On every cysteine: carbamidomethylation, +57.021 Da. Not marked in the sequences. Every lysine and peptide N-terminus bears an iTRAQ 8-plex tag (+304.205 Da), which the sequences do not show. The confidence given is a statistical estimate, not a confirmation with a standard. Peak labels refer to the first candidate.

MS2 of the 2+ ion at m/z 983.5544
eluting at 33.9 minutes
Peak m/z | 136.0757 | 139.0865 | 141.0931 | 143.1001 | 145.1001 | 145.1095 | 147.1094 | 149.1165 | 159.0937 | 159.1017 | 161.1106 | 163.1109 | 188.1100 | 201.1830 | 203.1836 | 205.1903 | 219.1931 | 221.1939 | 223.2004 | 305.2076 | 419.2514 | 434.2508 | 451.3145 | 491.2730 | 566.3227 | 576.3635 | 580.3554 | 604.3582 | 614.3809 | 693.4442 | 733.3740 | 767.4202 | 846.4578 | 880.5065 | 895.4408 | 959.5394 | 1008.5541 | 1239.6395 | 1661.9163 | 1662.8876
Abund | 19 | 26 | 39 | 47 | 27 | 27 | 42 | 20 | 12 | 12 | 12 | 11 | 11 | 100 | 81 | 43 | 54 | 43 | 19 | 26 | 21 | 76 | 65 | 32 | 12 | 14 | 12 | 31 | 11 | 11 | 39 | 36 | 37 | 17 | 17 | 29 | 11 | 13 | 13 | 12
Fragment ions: 451.31 is y1, 580.36 is y2, 693.44 is y3, 434.25 is b1, 491.27 is b2, 733.37 is b4, 846.46 is b5, 959.54 is b6, 159.09 is immonium W, 305.21 is whole tag
Candidate: EGNQILWQLEK (90%)
Molecular formula: C75[13C]14H144N22[15N]2O25
Monoisotopic mass: 1965.1145 Da
Precursor error: -10.3 ppm
Bond coverage: 8 of 10
Species: Microcystis aeruginosa

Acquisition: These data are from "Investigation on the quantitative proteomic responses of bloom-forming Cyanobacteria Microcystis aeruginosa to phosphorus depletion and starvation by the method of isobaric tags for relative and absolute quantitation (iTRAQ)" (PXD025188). The biological material was derived from Microcystis aeruginosa. Recorded for this sample: strain: FACHB-905; material: cells; medium: BG-11 with varied phosphorus; time: 7 days; mixed conditions: phosphorus 5.4 mg/L (2 replicates), 0.054 mg/L (3 replicates), 0 mg/L (3 replicates); fraction: SCX fraction 6. Digestion protease: trypsin. MS instrument: Q Exactive HF | fragmentation: HCD.